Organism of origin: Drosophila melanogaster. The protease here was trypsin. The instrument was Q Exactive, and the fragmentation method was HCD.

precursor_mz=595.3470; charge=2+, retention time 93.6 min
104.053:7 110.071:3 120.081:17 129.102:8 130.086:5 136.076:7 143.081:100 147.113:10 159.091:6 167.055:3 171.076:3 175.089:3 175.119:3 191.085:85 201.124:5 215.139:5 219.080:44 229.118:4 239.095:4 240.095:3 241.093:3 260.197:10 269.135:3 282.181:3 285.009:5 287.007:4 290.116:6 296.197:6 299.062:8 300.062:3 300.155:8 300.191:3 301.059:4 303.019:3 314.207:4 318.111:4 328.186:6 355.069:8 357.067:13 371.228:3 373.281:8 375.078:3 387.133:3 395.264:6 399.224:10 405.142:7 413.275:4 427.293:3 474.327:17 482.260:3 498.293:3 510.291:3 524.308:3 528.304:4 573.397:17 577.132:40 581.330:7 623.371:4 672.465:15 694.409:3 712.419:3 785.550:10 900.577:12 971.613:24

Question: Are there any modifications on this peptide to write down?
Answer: The answer is no.

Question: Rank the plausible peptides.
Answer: SMADLVVTLLK - 99%

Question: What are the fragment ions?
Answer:
104.05,immonium M
129.10,y1-H2O
130.09,y1-NH3
147.11,y1
191.09,a2
201.12,int(VT)
215.14,int(TL)
219.08,b2
229.12,int(DL)
260.20,y2
282.18,int(VVT-H2O)
290.12,b3
296.20,int(VTL-H2O)
300.16,int(ADL)
300.19,int(VVT)
314.21,int(VTL)
318.11,int(MAD)
328.19,int(DLV)
373.28,y3
387.13,b4-H2O
399.22,int(ADLV)
405.14,b4
413.28,int(LVVT)
427.29,int(VTLL)
474.33,y4
573.40,y5
672.47,y6
785.55,y7
900.58,y8
971.61,y9

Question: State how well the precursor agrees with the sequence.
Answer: With a calculated m/z of 595.3467, the error comes to +0.5 ppm.

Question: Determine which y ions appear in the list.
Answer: y1, y2, y3, y4, y5, y6, y7, y8 and y9.